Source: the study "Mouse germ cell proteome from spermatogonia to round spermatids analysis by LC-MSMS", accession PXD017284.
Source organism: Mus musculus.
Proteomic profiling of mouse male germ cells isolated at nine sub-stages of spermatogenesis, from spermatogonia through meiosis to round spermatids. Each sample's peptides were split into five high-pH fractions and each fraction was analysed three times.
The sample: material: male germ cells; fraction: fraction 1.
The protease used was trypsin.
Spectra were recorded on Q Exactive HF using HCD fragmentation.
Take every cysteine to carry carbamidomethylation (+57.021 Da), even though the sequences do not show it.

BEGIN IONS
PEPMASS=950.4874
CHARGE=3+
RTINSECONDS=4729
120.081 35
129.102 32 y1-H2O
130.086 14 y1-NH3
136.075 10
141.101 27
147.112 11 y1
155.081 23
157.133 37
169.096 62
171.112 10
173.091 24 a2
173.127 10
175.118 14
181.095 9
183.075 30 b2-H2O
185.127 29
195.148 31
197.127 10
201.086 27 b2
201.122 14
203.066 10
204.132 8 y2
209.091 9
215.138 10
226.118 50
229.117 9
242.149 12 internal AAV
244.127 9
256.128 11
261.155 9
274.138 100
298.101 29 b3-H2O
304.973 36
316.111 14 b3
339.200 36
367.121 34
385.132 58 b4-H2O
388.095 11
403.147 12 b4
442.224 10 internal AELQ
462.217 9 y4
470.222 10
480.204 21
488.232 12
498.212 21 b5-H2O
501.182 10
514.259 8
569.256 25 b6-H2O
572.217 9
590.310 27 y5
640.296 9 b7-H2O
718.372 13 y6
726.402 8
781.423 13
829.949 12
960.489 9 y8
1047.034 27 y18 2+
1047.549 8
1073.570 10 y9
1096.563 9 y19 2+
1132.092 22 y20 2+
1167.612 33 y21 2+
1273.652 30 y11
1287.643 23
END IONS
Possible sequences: {"EADSIAAVAELQQHIAELEIQKEEGK": "99%"}
Mods: none; Elemental formula: C122H201N33O45; Theoretical neutral mass: 2848.4454 Da; Precursor error: -1.8 ppm; Share of listed intensity explained: 40%; Backbone bonds with an ion: 15 of 25; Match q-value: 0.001; From protein: Ecotropic viral integration site 5 protein (Evi5, P97366); Position in protein: 654-679; Neutral mass: 2848.440 Da